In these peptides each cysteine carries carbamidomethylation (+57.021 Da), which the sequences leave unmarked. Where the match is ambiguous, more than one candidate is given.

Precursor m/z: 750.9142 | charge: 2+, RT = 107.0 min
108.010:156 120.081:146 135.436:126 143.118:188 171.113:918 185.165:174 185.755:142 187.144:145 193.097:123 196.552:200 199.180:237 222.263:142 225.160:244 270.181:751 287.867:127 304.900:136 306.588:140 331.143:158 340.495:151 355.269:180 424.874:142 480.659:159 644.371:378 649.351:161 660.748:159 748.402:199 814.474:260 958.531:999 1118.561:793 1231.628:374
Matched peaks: y6 644.371; y8 814.474; y10 958.531; y11 1118.561; b2 171.113; b3 270.181; a2 143.118; int ICG 331.143
Sequences that fit:
- VAVICGSGLGLLADR, probable, 90%
Monoisotopic mass: 1499.8130 Da
Precursor error: +0.6 ppm
Share of listed intensity explained: 54%
Source protein: Purine nucleoside phosphorylase (pnp4b, A0A671UJG9)
Location: 28-42
Observed mass: 1499.814 Da
Specificity: one end was not made by the enzyme
Residues the ladder does not order: V1-A2, G6-S7, G8-L9, G10-R15

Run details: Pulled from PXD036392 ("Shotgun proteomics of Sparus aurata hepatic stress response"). Sample from Sparus aurata. enzyme=trypsin. Instrument = Q Exactive.